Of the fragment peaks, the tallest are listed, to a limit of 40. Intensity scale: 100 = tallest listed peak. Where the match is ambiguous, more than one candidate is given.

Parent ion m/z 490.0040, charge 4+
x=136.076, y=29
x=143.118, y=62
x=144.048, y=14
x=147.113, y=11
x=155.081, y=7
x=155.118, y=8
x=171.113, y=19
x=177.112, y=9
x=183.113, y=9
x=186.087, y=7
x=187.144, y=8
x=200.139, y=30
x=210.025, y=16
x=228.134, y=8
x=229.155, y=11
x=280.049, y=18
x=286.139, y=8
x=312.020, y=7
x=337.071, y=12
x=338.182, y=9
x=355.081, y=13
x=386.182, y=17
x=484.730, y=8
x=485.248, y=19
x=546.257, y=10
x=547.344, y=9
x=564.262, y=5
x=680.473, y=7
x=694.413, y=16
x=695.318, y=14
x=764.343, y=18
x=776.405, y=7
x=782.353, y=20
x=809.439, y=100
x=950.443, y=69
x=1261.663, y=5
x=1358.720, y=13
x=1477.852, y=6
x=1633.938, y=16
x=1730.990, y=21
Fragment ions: {"136.076": "immonium Y", "229.155": "y(2)", "338.182": "int(THV)", "386.182": "int(FTH)", "484.730": "b(9)++", "485.248": "int(FTHV)", "695.318": "b(6)", "764.343": "b(7)-H2O", "782.353": "b(7)", "950.443": "b(9)-H2O"}
Top candidate: RTHNGESVSYLFTHVPL (90%)
Mods: none | Monoisotopic mass: 1955.9854 Da | Intensity explained: 31% | Cleavages seen: 4 of 16 | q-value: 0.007 | Protein's organism: Nematostella vectensis | Neutral mass: 1955.987 Da | Order not fixed by the main ion series: R1-E6, V8-S9, Y10-V15, P16-L17

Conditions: Sampled organism(s): Nematostella vectensis. The digest was prepared with trypsin. These spectra were measured on Q Exactive. Charge deconvolution was applied to those fragments whose charge was readable.